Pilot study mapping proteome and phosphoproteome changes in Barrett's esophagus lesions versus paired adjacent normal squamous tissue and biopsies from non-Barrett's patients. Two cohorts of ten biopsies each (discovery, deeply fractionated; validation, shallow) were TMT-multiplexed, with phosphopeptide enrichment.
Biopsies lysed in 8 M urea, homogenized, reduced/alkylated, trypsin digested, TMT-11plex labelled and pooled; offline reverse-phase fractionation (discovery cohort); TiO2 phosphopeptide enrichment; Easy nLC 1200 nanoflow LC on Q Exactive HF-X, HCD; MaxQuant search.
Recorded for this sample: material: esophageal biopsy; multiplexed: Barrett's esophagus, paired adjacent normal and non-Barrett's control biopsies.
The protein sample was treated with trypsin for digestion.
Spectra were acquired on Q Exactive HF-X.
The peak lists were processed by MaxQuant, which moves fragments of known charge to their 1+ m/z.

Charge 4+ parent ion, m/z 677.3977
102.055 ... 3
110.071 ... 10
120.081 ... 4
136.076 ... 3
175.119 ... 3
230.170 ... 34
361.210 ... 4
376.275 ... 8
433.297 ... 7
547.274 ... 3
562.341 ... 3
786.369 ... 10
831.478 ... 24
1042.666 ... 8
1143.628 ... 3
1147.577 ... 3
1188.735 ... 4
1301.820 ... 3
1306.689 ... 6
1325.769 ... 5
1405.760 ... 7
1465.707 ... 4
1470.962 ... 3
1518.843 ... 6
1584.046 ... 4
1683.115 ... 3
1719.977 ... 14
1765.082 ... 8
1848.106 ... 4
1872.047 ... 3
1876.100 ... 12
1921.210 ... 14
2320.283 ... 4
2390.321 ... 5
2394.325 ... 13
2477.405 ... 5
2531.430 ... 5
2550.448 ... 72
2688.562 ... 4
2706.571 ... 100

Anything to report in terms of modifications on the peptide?
Yes, the peptide is modified: a TMT 6/10/11-plex tag on the N-terminus, a TMT 6/10/11-plex tag on K5, a TMT 6/10/11-plex tag on K9 and a TMT 6/10/11-plex tag on K15.

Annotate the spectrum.
| m/z | ion |
|---|---|
| 376.28 | y1 |
| 433.30 | y2 |
| 562.34 | y3 |
| 831.48 | y6 |
| 1188.74 | y7 |
| 1301.82 | y8 |
| 1921.21 | y11 |
| 361.21 | b1 |
| 786.37 | b4 |
| 1143.63 | b5 |
| 1306.69 | b6 |
| 1405.76 | b7 |
| 1518.84 | b8 |
| 1876.10 | b9 |
| 1848.11 | a9 |
| 2706.57 | precursor |
| 102.06 | immonium E |
| 120.08 | immonium F |
| 136.08 | immonium Y |
| 230.17 | whole tag |

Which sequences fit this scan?
(tmt)-MYFDK(tmt)YVLK(tmt)PATEGK(tmt) [almost certain, 99%]

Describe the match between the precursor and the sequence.
Against the calculated m/z of 677.3982, the error is -0.8 ppm.

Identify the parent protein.
ATPase family AAA domain-containing protein 3A (ATAD3A, Q9NVI7), residues 487 to 501.

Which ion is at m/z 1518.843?
m/z 1518.843 corresponds to b8, i.e. the first 8 residues (MYFDKYVL), charge 1+.